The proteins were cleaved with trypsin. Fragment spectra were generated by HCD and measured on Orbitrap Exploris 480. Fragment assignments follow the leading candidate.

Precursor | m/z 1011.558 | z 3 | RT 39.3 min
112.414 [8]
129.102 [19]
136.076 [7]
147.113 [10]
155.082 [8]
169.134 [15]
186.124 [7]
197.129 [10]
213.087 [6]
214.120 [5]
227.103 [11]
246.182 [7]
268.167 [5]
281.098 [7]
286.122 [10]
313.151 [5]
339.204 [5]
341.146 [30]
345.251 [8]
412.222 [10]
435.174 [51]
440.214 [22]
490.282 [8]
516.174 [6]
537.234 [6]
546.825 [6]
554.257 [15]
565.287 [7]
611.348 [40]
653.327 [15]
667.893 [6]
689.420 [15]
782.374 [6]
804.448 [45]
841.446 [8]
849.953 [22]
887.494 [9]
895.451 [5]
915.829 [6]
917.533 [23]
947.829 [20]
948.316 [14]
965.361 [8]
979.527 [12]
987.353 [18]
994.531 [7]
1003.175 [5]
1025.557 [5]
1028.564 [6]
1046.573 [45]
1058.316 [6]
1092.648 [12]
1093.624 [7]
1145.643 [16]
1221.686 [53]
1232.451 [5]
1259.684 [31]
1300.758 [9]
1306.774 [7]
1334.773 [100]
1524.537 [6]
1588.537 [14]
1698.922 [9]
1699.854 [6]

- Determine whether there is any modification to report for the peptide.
  Yes (deamidation on N21).

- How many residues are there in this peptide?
  28 residues in total.

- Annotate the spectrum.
  - y1 +K, 147.113
- y2 +V, 246.182
- y3 +V, 345.251
- y7, 689.420
- y8 +N(+0.98), 804.448
- y9 +I, 917.533
- y10 +E, 1046.573
- y11 +V, 1145.643
- y12 +N, 1259.684
- y16++, 849.953
- b2 +PV, 197.129
- b3 +A, 268.167
- b4 +A, 339.204
- b9++, 490.282
- b10 +I, 1092.648
- b10++, 546.825
- b11 +E, 1221.686
- b11++, 611.348
- b12 +I, 1334.773
- b12++, 667.893
- b16++, 887.494
- y1-H2O, 129.102
- y10-H2O, 1028.564
- y16-NH3++, 841.446
- a2, 169.134
- a12, 1306.774
- internal NV-CO, 186.124
- internal NV, 214.120
- internal PE, 227.103
- internal PEN, 341.146
- internal PENV, 440.214
- internal PENVN, 554.257
- internal PENVNV, 653.327

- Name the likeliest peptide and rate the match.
  PVAALIREEIEIPENVNVEIN(+0.98)GSTVVVK
Certainty: high

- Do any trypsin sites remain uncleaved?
  Missed after R7; count 1.

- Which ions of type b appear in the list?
  b2, b3, b4, b9, b10, b11, b12 and b16.

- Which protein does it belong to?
  Large ribosomal subunit protein uL6 (rpl6, Q6LXD7, Methanococcus maripaludis), residues 2 to 29.

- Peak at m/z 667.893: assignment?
  The peak at m/z 667.893 belongs to b12++, i.e. the first 12 residues (PVAALIREEIEI), charge 2+.